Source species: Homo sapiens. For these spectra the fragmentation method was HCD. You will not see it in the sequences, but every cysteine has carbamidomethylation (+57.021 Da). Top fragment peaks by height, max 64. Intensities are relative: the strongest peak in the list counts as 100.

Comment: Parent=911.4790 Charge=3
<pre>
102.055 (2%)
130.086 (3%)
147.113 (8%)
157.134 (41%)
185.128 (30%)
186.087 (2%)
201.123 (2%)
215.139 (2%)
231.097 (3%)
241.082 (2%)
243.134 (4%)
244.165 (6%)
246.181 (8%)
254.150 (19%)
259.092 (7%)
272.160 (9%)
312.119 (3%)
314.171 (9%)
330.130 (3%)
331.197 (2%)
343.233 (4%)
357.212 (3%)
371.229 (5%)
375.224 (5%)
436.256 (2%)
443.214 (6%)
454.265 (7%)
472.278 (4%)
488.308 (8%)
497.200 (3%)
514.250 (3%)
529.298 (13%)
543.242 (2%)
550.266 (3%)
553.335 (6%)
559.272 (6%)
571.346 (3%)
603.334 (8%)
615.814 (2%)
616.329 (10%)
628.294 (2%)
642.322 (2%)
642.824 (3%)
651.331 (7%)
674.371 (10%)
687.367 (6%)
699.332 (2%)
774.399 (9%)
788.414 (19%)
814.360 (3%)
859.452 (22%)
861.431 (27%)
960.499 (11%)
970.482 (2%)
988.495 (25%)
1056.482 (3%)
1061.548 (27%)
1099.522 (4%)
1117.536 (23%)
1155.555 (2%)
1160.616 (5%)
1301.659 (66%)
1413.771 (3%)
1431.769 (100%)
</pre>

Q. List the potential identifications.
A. NDRLASYLDKVRALEEANADLEVK
Certainty: 99%

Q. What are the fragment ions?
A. {"y1": 147.113, "y2": 246.181, "y3": 375.224, "y4": 488.308, "y5": 603.334, "y6": 674.371, "y7": 788.414, "y8": 859.452, "y9": 988.495, "y10": 1117.536, "y10^2": 559.272, "y11^2": 615.814, "y12": 1301.659, "y12^2": 651.331, "b12": 1431.769, "y1-NH3": 130.086, "y3-H2O": 357.212, "y9-H2O": 970.482, "y10-H2O": 1099.522, "y10-H2O^2": 550.266, "y12-H2O^2": 642.322, "y12-NH3^2": 642.824, "b12-H2O": 1413.771, "int LA-CO": 157.134, "int LA": 185.128, "int AN": 186.087, "int LE-CO": 215.139, "int EE-CO": 231.097, "int EE-H2O": 241.082, "int LE": 243.134, "int LAS-H2O": 254.150, "int EE": 259.092, "int LAS": 272.160, "int EEA-H2O": 312.119, "int ALE": 314.171, "int EEA": 330.130, "int ALEE": 443.214, "imm(E)": 102.055}

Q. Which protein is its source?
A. Keratin, type I cytoskeletal 14 (KRT14, P02533), residues 123 to 146; it is shared, with other genes numbering 2.

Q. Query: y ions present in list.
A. y1, y2, y3, y4, y5, y6, y7, y8, y9, y10, y11 and y12.